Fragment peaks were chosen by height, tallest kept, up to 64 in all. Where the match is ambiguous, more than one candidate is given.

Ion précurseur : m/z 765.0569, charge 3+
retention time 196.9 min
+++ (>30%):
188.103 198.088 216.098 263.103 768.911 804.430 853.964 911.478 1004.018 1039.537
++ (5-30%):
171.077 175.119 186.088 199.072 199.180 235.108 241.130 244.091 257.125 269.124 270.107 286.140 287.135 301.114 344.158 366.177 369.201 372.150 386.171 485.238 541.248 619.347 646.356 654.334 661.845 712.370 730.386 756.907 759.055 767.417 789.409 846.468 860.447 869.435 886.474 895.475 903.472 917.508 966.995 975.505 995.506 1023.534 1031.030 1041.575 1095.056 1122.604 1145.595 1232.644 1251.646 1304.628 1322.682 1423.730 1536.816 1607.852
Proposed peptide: NTAGQDVALTAEVQQLLGDH(+57.02)R (confidence 90%)
Modified residues: carbamidomethylation on H20 | Formula: C95H157N31O35 | Calculated mass: 2292.1458 Da | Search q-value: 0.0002 | Precursor neutral mass: 2292.149 Da
Matched peaks: 175.119: y(1); 186.088: int(GQ); 188.103: a(2); 198.088: b(2)-H2O; 199.072: b(2)-NH3; 216.098: b(2); 244.091: int(QD); 257.125: int(QQ); 269.124: b(3)-H2O; 270.107: b(3)-NH3; 286.140: int(DVA); 287.135: b(3); 301.114: int(GQD); 344.158: b(4); 369.201: y(2); 372.150: int(AGQD); 485.238: int(EVQQ); 541.248: y(4); 654.334: y(5); 661.845: y(11)^2; 712.370: y(12)^2; 759.055: precursor-H2O^3; 767.417: y(6); 768.911: y(13)^2; 804.430: y(14)^2; 853.964: y(15)^2; 895.475: y(7); 911.478: y(16)^2; 966.995: y(17)-NH3^2; 975.505: y(17)^2; 995.506: y(18)-NH3^2; 1004.018: y(18)^2; 1023.534: y(8); 1031.030: y(19)-NH3^2; 1039.537: y(19)^2; 1122.604: y(9); 1251.646: y(10); 1322.682: y(11); 1423.730: y(12); 1536.816: y(13); 1607.852: y(14)

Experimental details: Conditions of this sample: organism: Synechococcus; treatment: cyanophage infection. Cleaved with trypsin. Run on Q Exactive, fragmented with HCD.